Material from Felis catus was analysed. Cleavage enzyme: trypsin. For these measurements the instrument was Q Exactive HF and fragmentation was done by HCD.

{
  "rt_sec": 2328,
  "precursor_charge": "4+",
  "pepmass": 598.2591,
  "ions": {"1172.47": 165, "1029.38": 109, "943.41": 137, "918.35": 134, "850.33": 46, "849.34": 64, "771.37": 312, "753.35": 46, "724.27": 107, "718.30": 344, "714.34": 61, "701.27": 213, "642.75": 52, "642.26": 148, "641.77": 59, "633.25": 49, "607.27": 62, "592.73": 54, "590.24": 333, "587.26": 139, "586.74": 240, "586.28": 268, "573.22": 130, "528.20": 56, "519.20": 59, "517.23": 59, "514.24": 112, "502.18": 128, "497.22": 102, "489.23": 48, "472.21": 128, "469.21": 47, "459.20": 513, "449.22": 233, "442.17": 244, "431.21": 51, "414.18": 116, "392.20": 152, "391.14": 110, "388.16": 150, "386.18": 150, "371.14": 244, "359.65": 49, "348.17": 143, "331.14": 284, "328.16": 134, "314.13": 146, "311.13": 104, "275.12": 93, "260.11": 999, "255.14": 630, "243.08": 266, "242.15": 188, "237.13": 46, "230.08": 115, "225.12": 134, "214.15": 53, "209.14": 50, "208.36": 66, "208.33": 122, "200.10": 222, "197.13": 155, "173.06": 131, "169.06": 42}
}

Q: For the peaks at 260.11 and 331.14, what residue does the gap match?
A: A residue mass of 71.04, that of alanine (A), matches the observed gap of 71.03.

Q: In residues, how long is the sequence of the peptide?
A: Residue count: 23.

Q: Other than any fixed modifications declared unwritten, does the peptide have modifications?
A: No, there is none to report.

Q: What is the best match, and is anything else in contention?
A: MQAQMQMQLQGGDGDGGAHGHHV, 99%

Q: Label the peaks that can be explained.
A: [(260.11, "b2+"), (255.14, "y2+"), (459.20, "b4+"), (718.30, "b6+"), (590.24, "b5+"), (771.37, "y8+"), (331.14, "b3+"), (586.28, "y5+"), (243.08, "b2-NH3+"), (442.17, "b4-NH3+"), (586.74, "y13++"), (449.22, "y4+"), (200.10, "QA internal"), (701.27, "b6-NH3+"), (242.15, "QL internal"), (1172.47, "y13+"), (392.20, "y3+"), (386.18, "y8++"), (388.16, "QMQ internal"), (642.26, "y14-NH3++"), (943.41, "y10+"), (328.16, "QAQ internal"), (173.06, "GD internal"), (573.22, "b5-NH3+"), (472.21, "y10++"), (230.08, "GGD internal"), (391.14, "MQM internal"), (275.12, "HH internal"), (849.34, "b7+"), (714.34, "y7+"), (641.77, "y14-H2O++"), (519.20, "QMQM internal"), (214.15, "QL-CO internal"), (237.13, "y2-H2O+")]

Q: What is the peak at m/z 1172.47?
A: Identity of m/z 1172.47: y13+ - the last 13 residues (GGDGDGGAHGHHV), charge 1+.

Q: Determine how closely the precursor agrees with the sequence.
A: The calculated m/z comes out at 598.2600, for an error of -1.6 ppm.